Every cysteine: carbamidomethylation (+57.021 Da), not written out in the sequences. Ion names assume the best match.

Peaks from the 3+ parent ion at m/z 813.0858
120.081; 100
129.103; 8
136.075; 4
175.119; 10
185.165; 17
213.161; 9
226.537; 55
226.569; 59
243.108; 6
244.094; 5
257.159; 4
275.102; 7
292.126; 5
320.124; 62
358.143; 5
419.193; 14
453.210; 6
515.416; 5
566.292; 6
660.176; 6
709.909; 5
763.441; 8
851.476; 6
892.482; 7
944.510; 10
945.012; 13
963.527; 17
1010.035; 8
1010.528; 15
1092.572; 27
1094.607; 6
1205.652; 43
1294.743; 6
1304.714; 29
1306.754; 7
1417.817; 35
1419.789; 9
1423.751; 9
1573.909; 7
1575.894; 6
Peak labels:
- 175.119: y1+
- 763.441: y6+
- 892.482: y7+
- 963.527: y8+
- 1092.572: y9+
- 1205.652: y10+
- 1304.714: y11+
- 1417.817: y12+
- 1573.909: y14+
- 851.476: y16++
- 944.510: y18++
- 1010.035: y19++
- 320.124: b3+
- 419.193: b4+
- 292.126: a3+
- 185.165: int VL-CO
- 213.161: int VL
- 244.094: int GEG
- 120.081: immonium F
- 945.012: y18++ isotope
- 1010.528: y19++ isotope
Assignment: DGFVMGEGAGVLVLEAEEFAIKR
Probability correct: 99%
Chemical formula: C109H173N27O34S
Theoretical neutral mass: 2436.2359 Da
Bonds covered: 13 of 22
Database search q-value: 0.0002
Protein: 3-oxoacyl-[acyl-carrier-protein] synthase 2 (SAMN02745226_00606, A0A1M7S6Z7)
Location: 225-247
Organism: Fervidobacterium gondwanense
Order taken from the database: D1-F3, G6-E7, G8-A9, G10-V11, E18-K22

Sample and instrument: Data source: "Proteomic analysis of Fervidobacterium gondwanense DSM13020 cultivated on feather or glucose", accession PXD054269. This sample is of Fervidobacterium gondwanense DSM 13020 origin. Recorded for this sample: strain: DSM 13020; genome: CP126501. The sample was digested using trypsin. Data were collected on Orbitrap Exploris 480.